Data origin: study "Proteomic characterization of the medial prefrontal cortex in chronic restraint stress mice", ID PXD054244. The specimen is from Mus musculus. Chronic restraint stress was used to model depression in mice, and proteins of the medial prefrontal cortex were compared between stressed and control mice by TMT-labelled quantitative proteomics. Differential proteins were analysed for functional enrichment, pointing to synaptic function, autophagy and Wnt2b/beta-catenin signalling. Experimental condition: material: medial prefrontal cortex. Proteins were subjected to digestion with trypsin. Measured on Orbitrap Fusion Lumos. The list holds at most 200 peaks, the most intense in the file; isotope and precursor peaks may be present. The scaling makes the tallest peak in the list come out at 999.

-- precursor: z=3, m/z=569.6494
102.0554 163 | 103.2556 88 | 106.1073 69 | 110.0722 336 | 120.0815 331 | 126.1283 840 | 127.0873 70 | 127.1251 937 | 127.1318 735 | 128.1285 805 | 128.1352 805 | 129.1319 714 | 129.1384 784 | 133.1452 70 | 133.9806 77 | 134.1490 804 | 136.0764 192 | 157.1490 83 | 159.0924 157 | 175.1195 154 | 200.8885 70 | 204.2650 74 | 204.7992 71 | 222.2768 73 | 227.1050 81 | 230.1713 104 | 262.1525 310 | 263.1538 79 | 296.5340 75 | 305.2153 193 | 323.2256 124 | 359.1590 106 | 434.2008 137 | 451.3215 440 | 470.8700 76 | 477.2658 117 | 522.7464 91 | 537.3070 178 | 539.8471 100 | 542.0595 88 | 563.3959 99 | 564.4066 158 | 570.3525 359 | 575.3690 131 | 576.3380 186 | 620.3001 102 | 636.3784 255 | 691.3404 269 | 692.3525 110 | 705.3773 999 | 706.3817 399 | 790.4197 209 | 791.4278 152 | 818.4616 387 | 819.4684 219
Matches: {"[TMTpro]-DGVELVVASVGDSR": "secure, 99%"}
Modified residues: a TMTpro tag on the N-terminus | Molecular formula: C66[13C]7H124N18[15N]2O26 | Theoretical neutral mass: 1705.9171 Da | Intensity explained: 70% | Backbone bonds with an ion: 9 of 13 | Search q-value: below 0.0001
Ion assignments: imm(E) 102.0554; reporter ion 126.1283; reporter ion 127.1251; reporter ion 127.1318; reporter ion 128.1285; reporter ion 128.1352; reporter ion 129.1319; reporter ion 129.1384; reporter ion 133.1452; reporter ion 134.1490; y(1) 175.1195; y(2) 262.1525; y(2) 13C 263.1538; whole tag 305.2153; internal SVGD 359.1590; y(4) 434.2008; b(2) 477.2658; b(3) 576.3380; y(6) 620.3001; y(7) 691.3404; b(4) 705.3773; b(4) 13C 706.3817; b(5) 818.4616; b(5) 13C 819.4684